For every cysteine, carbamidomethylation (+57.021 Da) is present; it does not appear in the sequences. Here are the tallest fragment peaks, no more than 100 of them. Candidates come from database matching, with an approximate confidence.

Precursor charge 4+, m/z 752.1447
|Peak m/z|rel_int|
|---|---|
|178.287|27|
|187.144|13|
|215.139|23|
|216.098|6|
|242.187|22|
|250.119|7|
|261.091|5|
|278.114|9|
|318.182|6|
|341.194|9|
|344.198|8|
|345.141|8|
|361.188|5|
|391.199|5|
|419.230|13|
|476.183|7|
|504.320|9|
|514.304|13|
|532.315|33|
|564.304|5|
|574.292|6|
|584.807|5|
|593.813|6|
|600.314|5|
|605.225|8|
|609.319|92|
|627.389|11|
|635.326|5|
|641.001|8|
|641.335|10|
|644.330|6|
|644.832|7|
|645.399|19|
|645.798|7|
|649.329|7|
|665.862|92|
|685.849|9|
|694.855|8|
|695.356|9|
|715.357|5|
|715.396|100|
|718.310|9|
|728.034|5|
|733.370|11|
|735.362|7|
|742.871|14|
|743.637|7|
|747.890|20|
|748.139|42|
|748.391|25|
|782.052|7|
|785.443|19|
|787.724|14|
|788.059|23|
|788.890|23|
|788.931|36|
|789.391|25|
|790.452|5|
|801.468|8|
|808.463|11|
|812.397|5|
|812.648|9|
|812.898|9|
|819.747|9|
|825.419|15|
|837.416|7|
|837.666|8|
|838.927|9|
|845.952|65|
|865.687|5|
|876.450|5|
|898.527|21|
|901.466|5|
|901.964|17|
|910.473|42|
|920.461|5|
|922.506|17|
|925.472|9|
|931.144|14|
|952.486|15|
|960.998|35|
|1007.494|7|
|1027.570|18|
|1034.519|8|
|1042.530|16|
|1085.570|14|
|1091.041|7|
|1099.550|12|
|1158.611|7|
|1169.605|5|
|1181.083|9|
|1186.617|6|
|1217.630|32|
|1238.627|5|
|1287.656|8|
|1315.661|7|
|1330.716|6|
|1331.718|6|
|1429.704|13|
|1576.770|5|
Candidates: {"LTFGILYNYTENFVLPLSHDEVVHGK": "99%"}
Modifications: none
Precursor error: +5.4 ppm
Intensity explained: 72%
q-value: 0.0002
Observed mass: 3004.550 Da
Order not shown by the fragments: L1-T2, F3-G4, P16-L17, H19-D20, E21-V23, H24-K26
Labelled peaks:
341.19  y_3
920.46  y_8
1007.49  y_9
1217.63  y_11
609.32  y_11++
1330.72  y_12
665.86  y_12++
715.40  y_13++
788.93  y_14++
845.95  y_15++
564.30  y_15+++
910.47  y_16++
961.00  y_17++
641.00  y_17+++
1042.53  y_18++
695.36  y_18+++
1099.55  y_19++
733.37  y_19+++
1181.08  y_20++
787.72  y_20+++
825.42  y_21+++
931.14  y_24+++
215.14  b_2
419.23  b_4
532.32  b_5
645.40  b_6
808.46  b_7
922.51  b_8
1085.57  b_9
1186.62  b_10
1315.66  b_11
1429.70  b_12
1576.77  b_13
1169.61  b_20++
600.31  y_11-H2O++
901.47  y_16-H2O++
901.96  y_16-NH3++
952.49  y_17-NH3++
1091.04  y_19-NH3++
344.20  b_3-H2O
514.30  b_5-H2O
627.39  b_6-H2O
790.45  b_7-H2O
187.14  a_2
504.32  a_5
747.89  precursor-NH3++++
250.12  internal YN-CO
278.11  internal YN
318.18  internal FGI
345.14  internal TEN
361.19  internal NFV
391.20  internal LYN
641.34  y_17+++ isotope
748.14  precursor-NH3++++ isotope
748.39  precursor-NH3++++ 2nd isotope
788.06  y_20+++ isotope
1331.72  y_12 isotope

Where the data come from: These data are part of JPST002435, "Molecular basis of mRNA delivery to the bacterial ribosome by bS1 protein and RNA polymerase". The material is from Escherichia coli. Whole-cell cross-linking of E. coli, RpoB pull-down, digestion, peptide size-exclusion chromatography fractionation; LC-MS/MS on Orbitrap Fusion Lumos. Enzymatic digestion was performed using trypsin. The instrument was Orbitrap Fusion Lumos, and the fragmentation method was HCD.